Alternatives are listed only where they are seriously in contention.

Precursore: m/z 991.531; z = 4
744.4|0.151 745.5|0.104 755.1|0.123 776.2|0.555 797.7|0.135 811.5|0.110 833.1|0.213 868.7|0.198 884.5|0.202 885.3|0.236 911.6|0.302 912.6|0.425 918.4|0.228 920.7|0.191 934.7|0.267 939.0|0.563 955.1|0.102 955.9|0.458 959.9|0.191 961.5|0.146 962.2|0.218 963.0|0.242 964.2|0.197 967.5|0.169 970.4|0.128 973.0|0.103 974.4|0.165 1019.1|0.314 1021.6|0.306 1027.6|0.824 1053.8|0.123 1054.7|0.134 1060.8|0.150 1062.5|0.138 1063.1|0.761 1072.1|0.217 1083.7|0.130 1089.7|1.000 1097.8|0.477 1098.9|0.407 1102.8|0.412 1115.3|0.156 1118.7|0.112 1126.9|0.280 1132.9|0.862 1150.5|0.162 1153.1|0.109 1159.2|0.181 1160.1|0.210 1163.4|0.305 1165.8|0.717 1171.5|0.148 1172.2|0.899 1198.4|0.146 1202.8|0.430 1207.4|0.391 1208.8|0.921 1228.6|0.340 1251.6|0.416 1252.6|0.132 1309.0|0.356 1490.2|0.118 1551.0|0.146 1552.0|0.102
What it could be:
1. VLKEVESVTPEHC[+57.0215]IFASNTSALPINQIAAVSKRPEK - near certain, 99%
Theoretical neutral mass: 3962.0935 Da; Neutral mass: 3962.095 Da; Order not shown by the fragments: V1-V8, T9-E11, H12-C13, F15-A16, T19-S20, P23-V30, S31-K36
Peak annotations:
1207.4	b_22(2+)
1228.6	y_23(2+)
1019.1	y_19(2+)
918.4	y_25(3+)
962.2	y_18(2+)
884.5	b_8
920.7	b_16(2+)
967.5	b_9-H2O or y_9-H2O
1150.5	b_21(2+)
1115.3	b_20(2+)
744.4	y_6
1551.0	y_14
1062.5	y_20(2+) or b_19-H2O(2+)
755.1	b_13(2+)
1490.2	y_27(2+) or b_27(2+)
811.5	b_14(2+)
1552.0	y_14 iso1

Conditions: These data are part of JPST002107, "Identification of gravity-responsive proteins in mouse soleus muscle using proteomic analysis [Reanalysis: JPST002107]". The sample was taken from Mus musculus. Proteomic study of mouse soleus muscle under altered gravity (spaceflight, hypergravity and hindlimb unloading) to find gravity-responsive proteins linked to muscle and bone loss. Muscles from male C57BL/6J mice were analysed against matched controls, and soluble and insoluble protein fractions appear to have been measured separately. The sample: strain: C57BL/6J; material: soleus muscle; treatment: hypergravity. The digesting enzyme was trypsin. MS instrument: LTQ Orbitrap Elite. Fragment m/z values are accurate only to about 0.5.